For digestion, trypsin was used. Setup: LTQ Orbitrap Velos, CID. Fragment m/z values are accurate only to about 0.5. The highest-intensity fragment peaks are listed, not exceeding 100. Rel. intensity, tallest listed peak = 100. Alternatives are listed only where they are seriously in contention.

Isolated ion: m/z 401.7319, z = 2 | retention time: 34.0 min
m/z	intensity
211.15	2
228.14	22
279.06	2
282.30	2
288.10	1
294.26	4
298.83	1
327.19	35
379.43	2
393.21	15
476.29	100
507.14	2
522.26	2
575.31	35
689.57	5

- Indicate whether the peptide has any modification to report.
  No.

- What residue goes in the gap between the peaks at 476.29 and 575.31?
  The observed gap, 99.02, agrees with the residue mass of valine (V), 99.07.

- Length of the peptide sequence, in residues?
  7 amino acid residues.

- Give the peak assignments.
  y4 = 476.29, y5 +V = 575.31, y6 +N = 689.57, b2 +IN = 228.14, b3 +V = 327.19, b2-17 = 211.15

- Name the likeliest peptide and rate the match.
  #1 INVPGFR 0.95